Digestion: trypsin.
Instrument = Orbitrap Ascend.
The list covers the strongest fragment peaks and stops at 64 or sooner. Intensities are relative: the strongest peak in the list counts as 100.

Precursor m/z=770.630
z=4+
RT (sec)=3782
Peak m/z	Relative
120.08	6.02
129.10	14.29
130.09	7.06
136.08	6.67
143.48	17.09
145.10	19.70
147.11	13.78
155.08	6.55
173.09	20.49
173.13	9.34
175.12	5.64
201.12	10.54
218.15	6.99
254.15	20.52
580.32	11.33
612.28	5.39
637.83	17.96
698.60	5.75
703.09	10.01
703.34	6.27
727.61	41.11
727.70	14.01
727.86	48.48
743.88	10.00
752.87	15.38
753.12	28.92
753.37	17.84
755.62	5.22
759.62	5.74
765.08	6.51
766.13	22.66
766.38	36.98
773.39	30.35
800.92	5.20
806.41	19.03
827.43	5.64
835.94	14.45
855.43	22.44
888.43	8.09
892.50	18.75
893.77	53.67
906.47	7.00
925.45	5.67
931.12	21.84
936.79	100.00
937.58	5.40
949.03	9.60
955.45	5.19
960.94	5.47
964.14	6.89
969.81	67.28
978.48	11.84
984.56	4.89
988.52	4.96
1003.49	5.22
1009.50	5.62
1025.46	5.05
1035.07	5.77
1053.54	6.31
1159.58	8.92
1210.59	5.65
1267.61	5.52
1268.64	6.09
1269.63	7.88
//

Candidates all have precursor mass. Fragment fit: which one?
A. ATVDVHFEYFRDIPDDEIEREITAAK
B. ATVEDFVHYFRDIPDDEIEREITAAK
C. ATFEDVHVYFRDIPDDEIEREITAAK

B: ATVEDFVHYFRDIPDDEIEREITAAK. Matched b and y ions stand at 16 for A, 21 for B and 16 for C.

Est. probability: 99%
Interpreted peaks:
m/z 120.08: F immonium
m/z 129.10: y1-H2O
m/z 130.09: y1-NH3
m/z 136.08: Y immonium
m/z 145.10: y3²⁺
m/z 147.11: y1
m/z 155.08: b2-H2O
m/z 173.09: b2
m/z 201.12: y2-NH3
m/z 218.15: y2
m/z 254.15: b3-H2O
m/z 580.32: y10²⁺
m/z 637.83: y11²⁺
m/z 727.61: y24⁴⁺
m/z 727.70: y18³⁺
m/z 727.86: y24⁴⁺ iso1
m/z 743.88: y13²⁺
m/z 752.87: y25⁴⁺
m/z 753.12: y25⁴⁺ iso1
m/z 753.37: y25⁴⁺ iso2
m/z 766.13: p-H2O⁴⁺
m/z 766.38: p-NH3⁴⁺
m/z 773.39: y19³⁺
m/z 806.41: y20³⁺
m/z 855.43: y21³⁺
m/z 893.77: y22³⁺
m/z 931.12: b23³⁺
m/z 936.79: y23³⁺
m/z 960.94: b16²⁺
m/z 969.81: y24³⁺
m/z 978.48: b25³⁺
m/z 1003.49: y25³⁺
m/z 1009.50: y17²⁺
m/z 1025.46: b17²⁺
m/z 1159.58: y19²⁺